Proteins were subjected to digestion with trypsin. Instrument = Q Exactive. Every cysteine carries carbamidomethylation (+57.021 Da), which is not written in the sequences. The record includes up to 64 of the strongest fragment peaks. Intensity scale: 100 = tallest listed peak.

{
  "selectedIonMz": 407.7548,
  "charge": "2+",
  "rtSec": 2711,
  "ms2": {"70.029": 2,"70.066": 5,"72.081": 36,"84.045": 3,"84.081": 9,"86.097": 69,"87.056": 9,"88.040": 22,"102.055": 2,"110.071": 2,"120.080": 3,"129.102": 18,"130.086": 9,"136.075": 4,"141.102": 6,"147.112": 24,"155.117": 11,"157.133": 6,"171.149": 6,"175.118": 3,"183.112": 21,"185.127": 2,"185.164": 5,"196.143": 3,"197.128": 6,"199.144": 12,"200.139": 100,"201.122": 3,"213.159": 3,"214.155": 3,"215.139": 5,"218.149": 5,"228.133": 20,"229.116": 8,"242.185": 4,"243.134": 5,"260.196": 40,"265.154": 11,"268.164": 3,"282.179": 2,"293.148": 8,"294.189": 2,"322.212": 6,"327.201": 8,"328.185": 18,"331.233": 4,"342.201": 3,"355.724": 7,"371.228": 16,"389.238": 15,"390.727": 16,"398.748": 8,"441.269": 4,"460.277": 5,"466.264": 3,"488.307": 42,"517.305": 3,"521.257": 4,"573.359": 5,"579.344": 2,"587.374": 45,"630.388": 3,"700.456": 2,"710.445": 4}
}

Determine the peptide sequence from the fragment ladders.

Taking the precursor at m/z 407.7548 with its charge of 2+, we get a neutral mass of 813.495 Da.

y-ion series, C-terminus onward, starting at 19.018 (water plus a proton):
y1 147.112: +128.094 = K
y2 260.196: +113.084 = L/I
y3 389.238: +129.042 = E
y4 488.307: +99.069 = V
y5 587.374: +99.067 = V
y6 700.456: +113.082 = L/I
Remaining mass between the last y ion and MH+: 114.05 = N

Stepping through the b ions from the N-terminus, beginning from a proton (1.007):
b2 228.133: +227.126 = a gap consistent with A + R, or L/I + N, or Q + V
b3 327.201: +99.068 = V

The matching sequence is NLVVELK, which has a calculated mass of 813.496 Da. The ladders do not distinguish L from I.

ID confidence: very strong
Peaks accounted for: y(1) +K 147.112, y(2) +L 260.196, y(3) +E 389.238, y(4) +V 488.307, y(5) +V 587.374, y(5)++ 294.189, y(6) +L 700.456, b(2) +NL 228.133, b(3) +V 327.201, y(1)-H2O 129.102, y(1)-NH3 130.086, y(2)-H2O 242.185, y(3)-H2O 371.228, a(1) 87.056, a(2) 200.139, precursor-H2O++ 398.748, internal VV-CO 171.149, internal LV-CO 185.164, internal VV 199.144, internal VE-CO 201.122, internal LV 213.159, internal EL-CO 215.139, internal VE 229.116, internal EL 243.134, internal VVE 328.185, internal VEL 342.201, internal LVVE 441.269, imm(V) 72.081, imm(E-H2O) 84.045, imm(K-NH3) 84.081, imm(L/I) 86.097, imm(E) 102.055